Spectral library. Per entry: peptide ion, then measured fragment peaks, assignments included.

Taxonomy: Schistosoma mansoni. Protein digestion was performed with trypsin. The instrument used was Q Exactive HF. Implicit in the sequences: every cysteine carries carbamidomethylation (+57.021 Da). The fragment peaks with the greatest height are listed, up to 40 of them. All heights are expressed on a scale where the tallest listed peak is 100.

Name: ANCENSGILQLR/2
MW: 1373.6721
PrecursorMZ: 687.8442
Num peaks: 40
99.75 5
110.07 6
129.10 8
133.04 20 Imm-C(cam)
136.08 5
141.07 6
158.09 4 a2
169.06 5 b2-NH3
175.12 22 y1
186.09 11 b2
238.08 5
242.15 6 int(LQ)
258.14 7 int(SGI)
262.09 6
286.14 8
288.20 16 y2
303.39 6
339.13 7
346.12 11 b3
398.87 6
398.88 5
398.91 15
404.12 5 int(NCE)
416.26 27 y3
475.24 4
529.34 56 y4
621.28 5
642.43 10 y5
670.37 6
671.35 6
699.45 63 y6
786.48 91 y7
794.42 5
847.37 50
900.52 100 y8
1012.55 8 y9-NH3
1022.54 9
1029.57 69 y9
1172.58 8
1189.60 36 y10
Assignment confidence: 0.99

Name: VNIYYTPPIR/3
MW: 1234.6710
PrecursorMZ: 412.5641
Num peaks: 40
86.10 35 Imm-L/I
98.06 9
107.05 4
120.08 19
123.01 7
129.10 9
130.09 5
136.08 50 Imm-Y
147.11 7
175.12 23 y1
183.15 4
190.05 4
193.10 3
200.14 13 int(NI-CO)
214.12 28 b2
228.13 6 int(NI)
233.16 4
237.12 4
241.66 8 y4(2+)
277.15 4 int(IY)
288.20 3 y2
299.14 7
327.20 23 b3
367.24 3 y3-H2O
368.23 4 y3-NH3
385.25 63 y3
391.20 7 int(NIY)
393.25 4
400.49 10
445.24 5
462.27 5
464.30 4 y4-H2O
465.28 5 y4-NH3
482.31 100 y4
564.35 5
583.36 7 y5
664.39 4
746.42 6 y6
827.95 4
891.47 6 y7-H2O
Assignment confidence: 0.99